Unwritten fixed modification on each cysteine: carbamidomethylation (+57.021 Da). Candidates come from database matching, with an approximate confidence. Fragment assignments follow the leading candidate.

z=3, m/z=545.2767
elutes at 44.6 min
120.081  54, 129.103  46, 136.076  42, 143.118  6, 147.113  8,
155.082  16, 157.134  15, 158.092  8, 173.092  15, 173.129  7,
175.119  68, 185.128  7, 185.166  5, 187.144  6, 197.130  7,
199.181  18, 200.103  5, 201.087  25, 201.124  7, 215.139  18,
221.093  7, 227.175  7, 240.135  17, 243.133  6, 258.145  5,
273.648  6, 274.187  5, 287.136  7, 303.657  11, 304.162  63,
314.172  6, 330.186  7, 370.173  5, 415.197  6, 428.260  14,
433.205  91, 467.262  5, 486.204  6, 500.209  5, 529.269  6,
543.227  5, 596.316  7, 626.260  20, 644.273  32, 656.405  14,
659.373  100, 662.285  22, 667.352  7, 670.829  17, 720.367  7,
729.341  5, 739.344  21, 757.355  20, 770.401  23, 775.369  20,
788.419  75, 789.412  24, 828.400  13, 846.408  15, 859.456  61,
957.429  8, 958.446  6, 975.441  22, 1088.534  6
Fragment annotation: 175.119 -> y1 +R; 304.162 -> y2 +E; 433.205 -> y3 +E; 273.648 -> y4++ +L; 659.373 -> y5 +L; 330.186 -> y5++; 788.419 -> y6 +E; 859.456 -> y7 +A; 258.145 -> b2 +EK; 662.285 -> b6; 775.369 -> b7 +L; 846.408 -> b8 +A; 975.441 -> b9 +E; 1088.534 -> b10 +L; 158.092 -> y1-NH3; 287.136 -> y2-NH3; 415.197 -> y3-H2O; 529.269 -> y4-NH3; 770.401 -> y6-H2O; 240.135 -> b2-H2O; 486.204 -> b4-H2O; 543.227 -> b5-H2O; 644.273 -> b6-H2O; 757.355 -> b7-H2O; 828.400 -> b8-H2O; 957.429 -> b9-H2O; 157.134 -> int(LA-CO); 173.092 -> int(AE-CO); 185.128 -> int(LA); 187.144 -> int(TL-CO); 197.130 -> int(TL-H2O); 199.181 -> int(LL-CO); 201.087 -> int(AE); 215.139 -> int(TL); 227.175 -> int(LL); 243.133 -> int(EL); 314.172 -> int(LAE)
Suggested sequence: EKMDGTLAELLEER (prob. 99%)
PTMs: none
Elemental formula: C68H116N18O26S
Mass error: +3.3 ppm
Intensity explained: 69%
Bonds covered: 9 of 13
Order taken from the database: E1-K2, M3-T6

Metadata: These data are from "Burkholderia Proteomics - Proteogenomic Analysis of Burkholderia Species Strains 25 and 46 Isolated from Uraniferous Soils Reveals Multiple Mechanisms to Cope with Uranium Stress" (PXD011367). Sample source (organism): Burkholderia sp. H5.7(2011). The sample was digested using trypsin. Recorded on Q Exactive.